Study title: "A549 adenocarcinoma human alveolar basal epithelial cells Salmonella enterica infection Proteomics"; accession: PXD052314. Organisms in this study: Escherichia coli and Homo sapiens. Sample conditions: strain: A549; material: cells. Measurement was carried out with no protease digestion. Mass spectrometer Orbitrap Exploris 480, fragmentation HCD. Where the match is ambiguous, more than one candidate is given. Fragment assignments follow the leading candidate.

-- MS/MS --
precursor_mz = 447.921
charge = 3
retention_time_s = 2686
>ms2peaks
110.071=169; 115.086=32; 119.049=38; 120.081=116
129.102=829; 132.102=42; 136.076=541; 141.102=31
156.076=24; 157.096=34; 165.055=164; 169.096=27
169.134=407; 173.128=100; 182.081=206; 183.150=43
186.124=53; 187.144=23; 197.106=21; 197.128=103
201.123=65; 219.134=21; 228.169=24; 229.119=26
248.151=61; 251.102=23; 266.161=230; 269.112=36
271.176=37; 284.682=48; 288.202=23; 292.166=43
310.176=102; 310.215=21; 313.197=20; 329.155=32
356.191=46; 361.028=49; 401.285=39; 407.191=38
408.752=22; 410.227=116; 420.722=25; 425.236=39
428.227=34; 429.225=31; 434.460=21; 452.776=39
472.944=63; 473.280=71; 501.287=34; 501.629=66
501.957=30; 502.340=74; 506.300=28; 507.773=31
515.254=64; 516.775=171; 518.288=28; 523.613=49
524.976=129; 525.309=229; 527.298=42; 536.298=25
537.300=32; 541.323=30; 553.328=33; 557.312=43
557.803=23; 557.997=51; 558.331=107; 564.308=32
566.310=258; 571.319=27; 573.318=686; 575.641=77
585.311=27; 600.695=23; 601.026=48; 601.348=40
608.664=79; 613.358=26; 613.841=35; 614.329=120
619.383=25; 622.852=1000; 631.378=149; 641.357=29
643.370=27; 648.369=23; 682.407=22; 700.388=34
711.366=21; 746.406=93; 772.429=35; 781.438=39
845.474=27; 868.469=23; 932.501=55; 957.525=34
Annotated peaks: 132.102 y1; 169.134 a2; 197.128 b2; 271.176 y2-NH3; 288.202 y2; 313.197 internal VGR; 356.191 b7^2+; 401.285 y3; 420.722 b8^2+; 502.340 y4; 536.298 y9-NH3^2+; 564.308 y10-H2O^2+; 573.318 y10^2+; 613.358 y5-H2O; 613.841 y11-H2O^2+; 614.329 y11-NH3^2+; 622.852 y11^2+; 631.378 y5; 711.366 b7; 746.406 y6; 845.474 y7; 932.501 y8
Suggested sequence: PVGRSVDETLRL
Match confidence: confident
Close rivals: none
Chemical formula: C57H100N18O19
Bonds covered: 10 of 11
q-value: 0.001
Residues whose order the peaks leave open: G3-R4